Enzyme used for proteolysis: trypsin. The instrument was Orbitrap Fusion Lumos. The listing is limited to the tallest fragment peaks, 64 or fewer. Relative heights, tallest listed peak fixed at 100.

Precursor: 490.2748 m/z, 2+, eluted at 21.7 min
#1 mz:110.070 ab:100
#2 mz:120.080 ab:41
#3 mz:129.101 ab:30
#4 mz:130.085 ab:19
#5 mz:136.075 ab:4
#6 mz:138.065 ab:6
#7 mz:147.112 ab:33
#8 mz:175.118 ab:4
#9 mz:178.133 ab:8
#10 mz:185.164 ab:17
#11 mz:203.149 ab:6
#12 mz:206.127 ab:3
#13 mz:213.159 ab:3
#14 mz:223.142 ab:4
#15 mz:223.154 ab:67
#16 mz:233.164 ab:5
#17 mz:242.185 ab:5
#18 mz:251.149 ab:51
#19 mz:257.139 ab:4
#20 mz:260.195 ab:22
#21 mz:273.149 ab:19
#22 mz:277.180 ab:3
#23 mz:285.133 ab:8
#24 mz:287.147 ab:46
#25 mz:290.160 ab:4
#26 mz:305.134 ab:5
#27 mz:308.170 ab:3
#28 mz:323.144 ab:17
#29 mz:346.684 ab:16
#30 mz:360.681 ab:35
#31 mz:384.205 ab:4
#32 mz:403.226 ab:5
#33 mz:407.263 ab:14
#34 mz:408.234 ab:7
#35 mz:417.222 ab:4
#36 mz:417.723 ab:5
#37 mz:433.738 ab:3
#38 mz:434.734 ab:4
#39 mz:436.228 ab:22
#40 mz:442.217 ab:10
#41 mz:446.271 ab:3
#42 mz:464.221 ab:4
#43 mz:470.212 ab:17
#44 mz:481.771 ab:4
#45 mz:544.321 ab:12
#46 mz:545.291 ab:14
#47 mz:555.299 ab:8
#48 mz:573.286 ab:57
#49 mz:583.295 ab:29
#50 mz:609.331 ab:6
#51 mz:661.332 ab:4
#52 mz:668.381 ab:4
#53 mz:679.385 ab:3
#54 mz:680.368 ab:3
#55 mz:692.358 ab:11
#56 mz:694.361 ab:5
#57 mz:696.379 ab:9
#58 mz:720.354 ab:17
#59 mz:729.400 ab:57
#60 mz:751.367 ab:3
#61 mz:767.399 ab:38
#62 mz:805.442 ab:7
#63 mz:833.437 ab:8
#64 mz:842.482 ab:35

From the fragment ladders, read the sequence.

The precursor at m/z 490.2748, charge 2+, has a neutral mass of 978.535 Da.

y fragments, read from the C-terminus, starting with one water and one proton (19.018):
y1 147.112: +128.094 = K
y2 260.195: +113.083 = L/I
y3 407.263: +147.068 = F
y4 544.321: +137.058 = H
y6 729.400: +185.079 = a gap consistent with A + N, or G + Q
y7 842.482: +113.082 = L/I
Whole peptide (MH+) minus the last y ion: 137.06 = H

b ladder as read from the N-terminus, with a proton (1.007) as the base:
b2 251.149: +250.142 = a gap consistent with H + L/I
b3 308.170: +57.021 = G
b4 436.228: +128.058 = Q
b5 573.286: +137.058 = H
b6 720.354: +147.068 = F
b7 833.437: +113.083 = L/I
End of the b ladder to MH+ - H2O: 128.09 = K

The peptide matched here is HLGQHFLK; its mass is calculated as 978.540 Da. The steps do not tell L from I, so the letters chosen there are not shown by the ladders.

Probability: 0.99
Annotation: [(110.07, "imm. H"), (120.08, "imm. F"), (129.10, "y1-H2O"), (130.09, "y1-NH3"), (147.11, "y1"), (223.15, "a2"), (242.19, "y2-H2O"), (251.15, "b2"), (257.14, "internal-HF-CO"), (260.20, "y2"), (285.13, "internal-HF"), (287.15, "b5++"), (290.16, "b3-H2O"), (308.17, "b3"), (323.14, "internal-GQH"), (360.68, "b6++"), (407.26, "y3"), (408.23, "a4"), (417.22, "b7++"), (436.23, "b4"), (470.21, "internal-GQHF"), (544.32, "y4"), (545.29, "a5"), (573.29, "b5"), (692.36, "a6"), (720.35, "b6"), (729.40, "y6"), (805.44, "a7"), (833.44, "b7"), (842.48, "y7")]